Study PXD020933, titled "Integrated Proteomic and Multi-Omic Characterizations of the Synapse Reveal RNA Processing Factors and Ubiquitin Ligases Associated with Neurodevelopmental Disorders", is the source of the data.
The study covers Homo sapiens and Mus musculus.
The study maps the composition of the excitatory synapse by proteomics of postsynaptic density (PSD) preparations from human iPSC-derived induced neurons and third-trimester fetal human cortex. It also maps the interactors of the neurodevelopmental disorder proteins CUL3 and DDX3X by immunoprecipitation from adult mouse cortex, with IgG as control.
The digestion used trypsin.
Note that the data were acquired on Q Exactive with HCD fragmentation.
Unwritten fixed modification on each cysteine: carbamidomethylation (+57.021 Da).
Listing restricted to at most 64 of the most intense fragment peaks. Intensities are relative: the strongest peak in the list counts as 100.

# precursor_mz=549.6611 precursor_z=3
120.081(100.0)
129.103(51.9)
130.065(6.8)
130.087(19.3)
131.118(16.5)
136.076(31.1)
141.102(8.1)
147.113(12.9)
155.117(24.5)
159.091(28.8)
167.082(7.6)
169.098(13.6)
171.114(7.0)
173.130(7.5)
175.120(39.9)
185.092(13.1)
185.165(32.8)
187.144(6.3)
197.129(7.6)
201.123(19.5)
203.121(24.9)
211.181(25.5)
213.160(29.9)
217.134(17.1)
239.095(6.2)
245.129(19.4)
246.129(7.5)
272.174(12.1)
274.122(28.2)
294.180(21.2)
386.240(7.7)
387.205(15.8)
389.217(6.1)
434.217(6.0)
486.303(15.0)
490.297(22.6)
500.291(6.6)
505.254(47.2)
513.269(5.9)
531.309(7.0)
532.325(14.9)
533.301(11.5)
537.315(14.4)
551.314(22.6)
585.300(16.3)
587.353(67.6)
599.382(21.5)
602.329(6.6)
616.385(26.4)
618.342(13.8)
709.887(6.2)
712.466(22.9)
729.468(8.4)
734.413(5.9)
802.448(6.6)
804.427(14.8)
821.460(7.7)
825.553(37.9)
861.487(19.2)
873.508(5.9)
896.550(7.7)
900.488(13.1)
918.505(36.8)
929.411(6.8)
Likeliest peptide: KVFQLLPSFPTLTR
Confidence in the match: 0.99
Lower-ranked matches: -
Molecular formula: C79H127N19O19
Calculated monoisotopic mass: 1645.9556 Da
Precursor error: +3.6 ppm
Intensity explained: 29%
Bond coverage: 6 of 13
Observed mass: 1645.961 Da
Matched peaks:
ion	m/z
imm(F)	120.081
y5	587.353
y1	175.120
y8	918.505
b5	616.385
y4	490.297
y5^2	294.180
y7-NH3	804.427
b6	729.468
y7	821.460
FQL internal	389.217
Likely co-fragmented peptide: LCLLLTLPR (2+, m/z 549.84): y2 272.174, b2 274.122, b3 387.205, y4 486.303, b4 500.291, y7 825.553